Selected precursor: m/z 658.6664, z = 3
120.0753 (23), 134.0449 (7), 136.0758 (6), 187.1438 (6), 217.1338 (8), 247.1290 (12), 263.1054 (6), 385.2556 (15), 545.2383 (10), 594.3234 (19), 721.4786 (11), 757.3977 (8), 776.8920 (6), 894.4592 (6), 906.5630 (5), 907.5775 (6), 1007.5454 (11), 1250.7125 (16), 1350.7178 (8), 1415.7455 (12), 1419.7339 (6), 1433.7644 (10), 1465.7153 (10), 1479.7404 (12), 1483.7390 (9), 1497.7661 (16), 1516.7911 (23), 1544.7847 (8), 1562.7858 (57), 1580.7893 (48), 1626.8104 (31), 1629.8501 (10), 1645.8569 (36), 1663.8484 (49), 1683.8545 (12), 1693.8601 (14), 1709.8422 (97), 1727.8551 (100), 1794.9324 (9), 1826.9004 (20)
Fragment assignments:
134.04,y1 +D
247.13,y2 +I
1826.90,y15
757.40,b6
894.46,b7 +H
1007.55,b8 +L
1350.72,b11 +KNT
1497.77,b12 +M[Oxidation]
1626.81,b13 +E
1727.86,b14 +T
1433.76,b12-CH4SO
1479.74,b12-H2O
1663.85,b14-CH4SO
1709.84,b14-H2O
217.13,a2
Proposed sequence: FPENLRHLKNTM[Oxidation]ETID
Chance of being right: 99%
Bonds covered: 9 of 15 | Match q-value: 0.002 | Source protein: HLA class II histocompatibility antigen gamma chain (CD74, P04233) | Position in protein: 162-177 | Protein's organism: Homo sapiens | Measured neutral mass: 1972.977 Da | Stretches of unproven order: P2-R6, K9-T11

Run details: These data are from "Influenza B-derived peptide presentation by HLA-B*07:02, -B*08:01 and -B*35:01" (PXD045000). The material is from Homo sapiens. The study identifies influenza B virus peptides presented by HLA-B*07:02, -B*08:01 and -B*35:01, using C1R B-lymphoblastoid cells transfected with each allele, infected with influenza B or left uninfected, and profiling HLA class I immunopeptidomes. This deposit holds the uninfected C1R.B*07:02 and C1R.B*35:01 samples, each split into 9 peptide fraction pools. Sample details: strain: C1R.B*35:01; material: B-lymphoblastoid cells; genotype: transfected with HLA-B*35:01; treatment: uninfected; extract: HLA class I peptides immunopurified with W6/32 antibody; fraction: pool 2. The peptides under study were measured in the absence of a protease digestion step. What were the spectra measured on? Q Exactive.